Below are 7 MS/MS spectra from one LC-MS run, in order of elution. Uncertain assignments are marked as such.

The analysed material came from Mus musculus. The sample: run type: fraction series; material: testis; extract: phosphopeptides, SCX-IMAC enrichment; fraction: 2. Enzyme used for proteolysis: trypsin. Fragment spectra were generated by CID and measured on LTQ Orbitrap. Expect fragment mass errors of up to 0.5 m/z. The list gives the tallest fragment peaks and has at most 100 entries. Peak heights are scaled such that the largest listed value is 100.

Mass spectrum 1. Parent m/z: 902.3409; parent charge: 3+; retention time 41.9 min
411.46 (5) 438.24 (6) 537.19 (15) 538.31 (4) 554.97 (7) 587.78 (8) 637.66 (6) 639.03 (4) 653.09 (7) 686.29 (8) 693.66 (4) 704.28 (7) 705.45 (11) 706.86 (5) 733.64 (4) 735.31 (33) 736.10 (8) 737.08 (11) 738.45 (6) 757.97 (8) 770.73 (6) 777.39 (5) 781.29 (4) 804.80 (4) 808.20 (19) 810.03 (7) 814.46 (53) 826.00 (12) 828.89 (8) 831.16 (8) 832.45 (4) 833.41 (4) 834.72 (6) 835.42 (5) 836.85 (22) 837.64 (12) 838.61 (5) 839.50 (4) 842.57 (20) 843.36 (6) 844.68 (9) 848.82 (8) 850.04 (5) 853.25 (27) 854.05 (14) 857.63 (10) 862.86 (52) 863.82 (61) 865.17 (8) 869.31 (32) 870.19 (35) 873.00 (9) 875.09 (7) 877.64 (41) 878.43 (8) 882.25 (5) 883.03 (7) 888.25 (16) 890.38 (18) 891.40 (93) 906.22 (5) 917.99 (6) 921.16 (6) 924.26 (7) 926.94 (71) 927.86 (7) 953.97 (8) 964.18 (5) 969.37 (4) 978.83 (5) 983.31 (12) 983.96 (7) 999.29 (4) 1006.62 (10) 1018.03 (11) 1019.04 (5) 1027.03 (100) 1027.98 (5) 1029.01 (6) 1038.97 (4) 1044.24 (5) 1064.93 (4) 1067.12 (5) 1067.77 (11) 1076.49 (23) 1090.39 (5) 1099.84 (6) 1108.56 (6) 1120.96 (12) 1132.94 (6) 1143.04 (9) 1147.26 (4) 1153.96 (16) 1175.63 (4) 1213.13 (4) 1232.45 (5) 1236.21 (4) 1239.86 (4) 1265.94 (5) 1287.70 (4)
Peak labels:
735.31 → y12 2+
814.46 → y14 2+ +SA
862.86 → y15 2+ +P
891.40 → y16 2+ +G
926.94 → y17 2+ +A
983.31 → y18 2+ +L
1027.03 → y19 2+ +S
1076.49 → y20 2+ +V
853.25 → b8
924.26 → b9 +A
890.38 → y8-H3PO4
842.57 → y16-H3PO4 2+
1018.03 → y19-H2O 2+
869.31 → prec-H3PO4 3+
854.05 → b8 iso1
Assignment: AS(+79.97)SDIVSLAGPSAGPC(+57.02)S(+79.97)S(+79.97)EGGC(+57.02)SRR
Probability correct: 20%
Other contenders: ASS(+79.97)DIVSLAGPSAGPC(+57.02)S(+79.97)S(+79.97)EGGC(+57.02)SRR (20%); AS(+79.97)SDIVSLAGPSAGPC(+57.02)S(+79.97)SEGGC(+57.02)S(+79.97)RR (15%); ASS(+79.97)DIVSLAGPSAGPC(+57.02)S(+79.97)SEGGC(+57.02)S(+79.97)RR (15%); something else (30%)
The site of the modification is ambiguous.
Neutral mass: 2704.001 Da

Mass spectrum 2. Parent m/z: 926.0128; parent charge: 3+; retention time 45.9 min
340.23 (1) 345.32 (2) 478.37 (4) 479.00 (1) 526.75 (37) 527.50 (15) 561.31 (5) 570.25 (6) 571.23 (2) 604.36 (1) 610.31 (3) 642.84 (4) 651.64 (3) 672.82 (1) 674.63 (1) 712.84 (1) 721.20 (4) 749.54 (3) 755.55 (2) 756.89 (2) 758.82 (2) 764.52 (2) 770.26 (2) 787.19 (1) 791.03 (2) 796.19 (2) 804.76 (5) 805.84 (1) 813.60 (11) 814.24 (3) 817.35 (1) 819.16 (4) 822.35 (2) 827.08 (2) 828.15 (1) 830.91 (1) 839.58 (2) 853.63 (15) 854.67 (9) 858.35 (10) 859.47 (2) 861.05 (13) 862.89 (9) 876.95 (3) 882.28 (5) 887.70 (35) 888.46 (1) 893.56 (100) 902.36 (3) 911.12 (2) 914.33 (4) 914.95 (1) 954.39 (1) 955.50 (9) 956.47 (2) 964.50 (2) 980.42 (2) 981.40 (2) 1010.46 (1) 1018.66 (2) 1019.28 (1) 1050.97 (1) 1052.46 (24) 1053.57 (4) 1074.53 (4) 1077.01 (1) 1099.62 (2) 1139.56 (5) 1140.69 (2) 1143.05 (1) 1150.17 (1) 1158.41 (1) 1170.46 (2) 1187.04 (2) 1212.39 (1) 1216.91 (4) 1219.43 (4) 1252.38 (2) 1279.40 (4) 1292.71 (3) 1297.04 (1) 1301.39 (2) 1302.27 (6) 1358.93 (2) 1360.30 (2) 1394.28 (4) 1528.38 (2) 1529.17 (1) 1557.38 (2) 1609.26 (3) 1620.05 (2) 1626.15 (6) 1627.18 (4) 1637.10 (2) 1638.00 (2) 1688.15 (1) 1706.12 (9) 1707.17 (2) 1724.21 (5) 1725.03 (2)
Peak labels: none made
Assignment: no confident match
Neutral mass: 2775.017 Da

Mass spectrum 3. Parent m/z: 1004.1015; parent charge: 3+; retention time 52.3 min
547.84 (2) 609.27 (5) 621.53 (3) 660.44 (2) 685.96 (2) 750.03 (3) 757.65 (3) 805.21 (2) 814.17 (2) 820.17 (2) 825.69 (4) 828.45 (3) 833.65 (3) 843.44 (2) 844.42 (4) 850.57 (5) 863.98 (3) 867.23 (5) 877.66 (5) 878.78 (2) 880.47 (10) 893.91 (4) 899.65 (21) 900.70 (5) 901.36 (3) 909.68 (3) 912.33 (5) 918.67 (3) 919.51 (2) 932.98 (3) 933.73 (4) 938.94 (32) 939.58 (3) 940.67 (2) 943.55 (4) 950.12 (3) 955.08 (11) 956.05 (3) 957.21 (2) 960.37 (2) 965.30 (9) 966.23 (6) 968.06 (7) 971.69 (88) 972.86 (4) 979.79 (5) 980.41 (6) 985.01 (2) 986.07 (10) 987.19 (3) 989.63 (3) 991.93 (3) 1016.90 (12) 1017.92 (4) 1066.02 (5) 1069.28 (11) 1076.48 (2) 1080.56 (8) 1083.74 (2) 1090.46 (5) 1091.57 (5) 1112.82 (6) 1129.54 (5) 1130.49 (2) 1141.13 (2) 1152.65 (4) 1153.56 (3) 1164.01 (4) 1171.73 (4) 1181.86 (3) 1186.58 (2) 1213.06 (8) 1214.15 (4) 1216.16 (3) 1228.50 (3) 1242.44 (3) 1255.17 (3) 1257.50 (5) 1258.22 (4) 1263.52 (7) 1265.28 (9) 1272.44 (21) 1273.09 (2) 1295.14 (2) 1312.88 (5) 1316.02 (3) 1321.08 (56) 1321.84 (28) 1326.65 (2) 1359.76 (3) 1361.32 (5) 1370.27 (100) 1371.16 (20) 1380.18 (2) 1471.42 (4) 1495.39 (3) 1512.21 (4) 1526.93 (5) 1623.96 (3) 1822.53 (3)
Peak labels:
880.47 → y10
1090.46 → y12 +PL
1257.50 → y13 +S(+79.97)
1069.28 → y21 2+
1265.28 → y24 2+ +PKS(+79.97)
1213.06 → b9
1370.27 → b25 2+
1272.44 → y14-H3PO4
955.08 → y19-H2O 2+
609.27 → b5-H3PO4
986.07 → b8-H3PO4
1228.50 → b10-H3PO4
828.45 → b14-H3PO4 2+
960.37 → b16-H3PO4 2+
1016.90 → b17-H3PO4 2+
1263.52 → b24-H3PO4 2+
1321.08 → b25-H3PO4 2+
899.65 → y18 2+ or y25 3+
971.69 → prec-H3PO4 3+
987.19 → b8-H3PO4 iso1
1214.15 → b9 iso1
Assignment: S(+79.97)FS(+79.97)PKS(+79.97)PLELGEKLS(+79.97)PLPGGPGAGDPR
Probability correct: 95%
Theoretical neutral mass: 3009.2729 Da
Protein's organism: Mus musculus
Neutral mass: 3009.283 Da

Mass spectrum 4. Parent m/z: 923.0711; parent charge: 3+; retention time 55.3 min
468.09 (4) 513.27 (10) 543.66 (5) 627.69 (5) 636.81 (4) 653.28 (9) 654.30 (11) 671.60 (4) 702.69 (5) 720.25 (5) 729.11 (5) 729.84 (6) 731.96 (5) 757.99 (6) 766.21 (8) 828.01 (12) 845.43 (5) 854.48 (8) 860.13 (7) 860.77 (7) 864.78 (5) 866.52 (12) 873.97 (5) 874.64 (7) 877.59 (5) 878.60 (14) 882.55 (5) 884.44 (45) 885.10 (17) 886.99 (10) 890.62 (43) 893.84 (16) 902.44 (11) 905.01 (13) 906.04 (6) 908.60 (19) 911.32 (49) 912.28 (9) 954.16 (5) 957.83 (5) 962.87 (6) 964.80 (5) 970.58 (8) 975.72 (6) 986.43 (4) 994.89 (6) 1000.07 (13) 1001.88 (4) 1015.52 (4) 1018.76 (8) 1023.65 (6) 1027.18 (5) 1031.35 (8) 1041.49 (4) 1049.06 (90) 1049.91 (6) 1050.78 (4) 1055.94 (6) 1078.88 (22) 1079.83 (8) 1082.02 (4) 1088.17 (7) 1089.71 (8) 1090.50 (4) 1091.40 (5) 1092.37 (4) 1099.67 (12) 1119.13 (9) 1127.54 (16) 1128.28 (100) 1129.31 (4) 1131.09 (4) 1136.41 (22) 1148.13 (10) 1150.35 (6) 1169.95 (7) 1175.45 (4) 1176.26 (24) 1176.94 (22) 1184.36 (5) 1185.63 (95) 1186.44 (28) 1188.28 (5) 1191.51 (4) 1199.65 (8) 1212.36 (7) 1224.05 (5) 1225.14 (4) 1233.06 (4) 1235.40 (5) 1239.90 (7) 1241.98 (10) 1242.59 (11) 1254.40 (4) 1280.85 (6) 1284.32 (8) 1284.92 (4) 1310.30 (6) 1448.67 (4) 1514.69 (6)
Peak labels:
908.60 → y16 2+
1049.06 → y19 2+ +PAL
1099.67 → y20 2+ +T
1128.28 → y21 2+ +G
1185.63 → y22 2+ +D
1241.98 → y23 2+ +L
866.52 → y24 3+ +N
513.27 → b5
1235.40 → y10-H2O
1000.07 → y19-H3PO4 2+
1119.13 → y21-H2O 2+
1136.41 → y22-H3PO4 2+
653.28 → b7-H2O
654.30 → b7-NH3
1199.65 → b24-H3PO4 2+
890.62 → prec-H3PO4 3+
Assignment: GLNLDGTPALSTLGGFS(+79.97)PASKPS(+79.97)S(+79.97)PR
Probability correct: 40%
Other contenders: GLNLDGTPALSTLGGFS(+79.97)PAS(+79.97)KPSS(+79.97)PR (35%); GLNLDGTPALSTLGGFS(+79.97)PAS(+79.97)KPS(+79.97)SPR (10%); something else (15%)
The site of the modification is ambiguous.
Protein's organism: Mus musculus
Neutral mass: 2766.191 Da

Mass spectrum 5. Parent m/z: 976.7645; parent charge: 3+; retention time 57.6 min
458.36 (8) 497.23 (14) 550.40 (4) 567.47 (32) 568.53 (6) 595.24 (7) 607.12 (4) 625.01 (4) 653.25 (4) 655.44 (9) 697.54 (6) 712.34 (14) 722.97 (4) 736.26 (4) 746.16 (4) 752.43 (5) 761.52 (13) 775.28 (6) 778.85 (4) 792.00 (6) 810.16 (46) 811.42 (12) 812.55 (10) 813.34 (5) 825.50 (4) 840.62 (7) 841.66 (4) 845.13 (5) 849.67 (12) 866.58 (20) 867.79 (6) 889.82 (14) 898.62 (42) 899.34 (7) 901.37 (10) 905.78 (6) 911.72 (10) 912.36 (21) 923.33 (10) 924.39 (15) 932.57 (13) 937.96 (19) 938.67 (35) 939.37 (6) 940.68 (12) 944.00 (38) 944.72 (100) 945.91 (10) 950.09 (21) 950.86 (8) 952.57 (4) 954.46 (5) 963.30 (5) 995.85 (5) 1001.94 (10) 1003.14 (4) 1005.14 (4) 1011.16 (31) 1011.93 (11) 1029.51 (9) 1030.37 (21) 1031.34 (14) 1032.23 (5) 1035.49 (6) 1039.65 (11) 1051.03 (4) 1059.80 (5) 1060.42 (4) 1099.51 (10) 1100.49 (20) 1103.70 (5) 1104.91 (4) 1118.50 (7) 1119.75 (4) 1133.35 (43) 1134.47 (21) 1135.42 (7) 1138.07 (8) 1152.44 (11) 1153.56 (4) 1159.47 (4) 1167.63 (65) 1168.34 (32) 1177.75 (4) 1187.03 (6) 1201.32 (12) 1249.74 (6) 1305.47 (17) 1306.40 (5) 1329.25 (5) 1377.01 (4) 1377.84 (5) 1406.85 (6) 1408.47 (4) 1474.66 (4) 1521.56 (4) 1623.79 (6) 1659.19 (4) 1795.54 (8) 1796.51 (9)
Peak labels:
810.16 → y6
923.33 → y7 +L
1133.35 → y9 +PL
567.47 → y9 2+
1305.47 → y11 +GD
653.25 → y11 2+
1521.56 → y13 +TD
761.52 → y13 2+
866.58 → y15 2+ +PI
950.09 → y16 2+ +S(+79.97)
1167.63 → y20 2+
595.24 → b4
1030.37 → b8
1795.54 → b15
898.62 → b15 2+
1059.80 → b18 2+ +PLL
1152.44 → b20 2+ +GQ
607.12 → y4-H2O
825.50 → y7-H3PO4
1035.49 → y9-H3PO4
1118.50 → y20-H3PO4 2+
497.23 → b4-H3PO4
1099.51 → b9-H3PO4
550.40 → b9-H3PO4 2+
655.44 → b11-H3PO4 2+
849.67 → b15-H3PO4 2+
937.96 → b16-H2O 2+
954.46 → b17-H3PO4 2+
1011.16 → b18-H3PO4 2+
1039.65 → b19-H3PO4 2+
1103.70 → b20-H3PO4 2+
1187.03 → b21-H3PO4 2+
712.34 → y6-H3PO4 or y13-H3PO4 2+
889.82 → b15-NH3 2+ or b15-H2O 2+
944.00 → prec-H3PO4 3+
1031.34 → b8 iso1
1134.47 → y9 iso1
1306.40 → y11 iso1
1796.51 → b15 iso1
Assignment: LHYT(+79.97)PPLQS(+79.97)PITDGDPLLGQS(+79.97)PWR
Probability correct: 95%
Theoretical neutral mass: 2927.2697 Da
Protein's organism: Mus musculus
Neutral mass: 2927.272 Da

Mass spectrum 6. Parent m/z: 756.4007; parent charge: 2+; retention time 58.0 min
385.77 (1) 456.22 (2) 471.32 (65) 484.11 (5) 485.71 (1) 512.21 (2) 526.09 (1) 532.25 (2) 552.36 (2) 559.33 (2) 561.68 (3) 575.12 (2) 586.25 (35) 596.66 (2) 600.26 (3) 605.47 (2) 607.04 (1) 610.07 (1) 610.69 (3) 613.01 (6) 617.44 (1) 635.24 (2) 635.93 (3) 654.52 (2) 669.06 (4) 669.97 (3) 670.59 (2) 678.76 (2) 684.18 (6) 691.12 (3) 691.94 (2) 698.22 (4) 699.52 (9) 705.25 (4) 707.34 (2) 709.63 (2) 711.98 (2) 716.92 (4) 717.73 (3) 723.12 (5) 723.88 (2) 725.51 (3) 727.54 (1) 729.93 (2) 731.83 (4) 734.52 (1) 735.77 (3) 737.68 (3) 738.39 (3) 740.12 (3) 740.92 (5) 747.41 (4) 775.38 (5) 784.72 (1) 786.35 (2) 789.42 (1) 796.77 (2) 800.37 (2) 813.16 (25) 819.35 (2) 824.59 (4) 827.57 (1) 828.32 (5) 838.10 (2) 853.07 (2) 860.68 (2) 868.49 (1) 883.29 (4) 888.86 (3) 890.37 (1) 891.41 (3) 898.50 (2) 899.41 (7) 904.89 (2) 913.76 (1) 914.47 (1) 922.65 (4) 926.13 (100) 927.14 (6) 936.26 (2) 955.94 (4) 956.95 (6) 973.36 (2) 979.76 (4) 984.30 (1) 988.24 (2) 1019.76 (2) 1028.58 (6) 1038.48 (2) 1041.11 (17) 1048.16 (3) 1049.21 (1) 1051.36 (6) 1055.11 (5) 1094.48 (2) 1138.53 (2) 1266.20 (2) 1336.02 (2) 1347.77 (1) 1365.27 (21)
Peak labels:
471.32 → y4
586.25 → y5 +D
699.52 → y6 +I
828.32 → y7 +E
899.41 → y8 +A
484.11 → b4
684.18 → b6 +EA
813.16 → b7 +E
926.13 → b8 +I
1041.11 → b9 +D
1365.27 → b12 +PQV
456.22 → a4
927.14 → b8 iso1
Assignment: (+43.01)-VVEIEAEIDPQVK
Probability correct: 90%
Theoretical neutral mass: 1510.7879 Da
Protein's organism: Mus musculus
Neutral mass: 1510.787 Da

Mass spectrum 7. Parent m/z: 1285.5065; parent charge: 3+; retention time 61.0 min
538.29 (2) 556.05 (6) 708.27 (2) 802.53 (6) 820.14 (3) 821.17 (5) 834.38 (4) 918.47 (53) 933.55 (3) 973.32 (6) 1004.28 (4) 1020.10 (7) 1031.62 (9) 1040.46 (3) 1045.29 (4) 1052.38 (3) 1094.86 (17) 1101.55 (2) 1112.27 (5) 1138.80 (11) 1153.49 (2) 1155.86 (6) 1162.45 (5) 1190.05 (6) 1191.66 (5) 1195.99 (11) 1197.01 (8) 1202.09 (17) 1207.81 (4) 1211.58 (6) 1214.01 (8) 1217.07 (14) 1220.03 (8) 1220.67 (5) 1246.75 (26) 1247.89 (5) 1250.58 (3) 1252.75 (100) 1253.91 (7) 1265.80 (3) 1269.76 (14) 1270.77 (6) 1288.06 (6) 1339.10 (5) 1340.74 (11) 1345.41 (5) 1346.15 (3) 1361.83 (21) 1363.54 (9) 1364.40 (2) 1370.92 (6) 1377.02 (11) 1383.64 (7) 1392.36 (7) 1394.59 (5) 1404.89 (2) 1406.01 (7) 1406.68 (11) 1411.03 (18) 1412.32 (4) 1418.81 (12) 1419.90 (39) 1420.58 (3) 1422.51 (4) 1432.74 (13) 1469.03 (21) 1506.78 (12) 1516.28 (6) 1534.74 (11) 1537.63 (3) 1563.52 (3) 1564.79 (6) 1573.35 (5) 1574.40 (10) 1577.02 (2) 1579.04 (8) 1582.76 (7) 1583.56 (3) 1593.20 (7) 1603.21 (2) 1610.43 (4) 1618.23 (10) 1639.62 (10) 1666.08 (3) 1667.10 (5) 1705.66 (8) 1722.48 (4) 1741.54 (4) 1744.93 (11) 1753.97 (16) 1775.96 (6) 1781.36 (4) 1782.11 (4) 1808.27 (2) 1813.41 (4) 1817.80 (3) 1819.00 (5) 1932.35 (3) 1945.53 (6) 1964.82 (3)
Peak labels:
708.27 → y6
918.47 → y8 +PL
1031.62 → y9 +L
1422.51 → y12 +EDF
1537.63 → y13 +D
1020.10 → y17 2+
1377.02 → y23 2+
1753.97 → y29 2+
1945.53 → b16
1094.86 → b18 2+ +KD
1217.07 → b20 2+ +ED
1339.10 → b22 2+ +ED
1574.40 → b26 2+
1667.10 → b28 2+ +DA
933.55 → y9-H3PO4
1432.74 → y24-H2O 2+
1004.28 → b9-H3PO4
1363.54 → b23-H3PO4 2+
1419.90 → b24-H3PO4 2+
1618.23 → b28-H3PO4 2+
1469.03 → b24 2+ or b25-H3PO4 2+
1252.75 → prec-H3PO4 3+
Assignment: FTVDLDS(+79.97)DEDFS(+79.97)GLDEKDEDEDFLPLDAT(+79.97)PPK
Probability correct: 70%
Other contenders: FT(+79.97)VDLDSDEDFS(+79.97)GLDEKDEDEDFLPLDAT(+79.97)PPK (15%); something else (15%)
The site of the modification is ambiguous.
Protein's organism: Mus musculus
Neutral mass: 3853.498 Da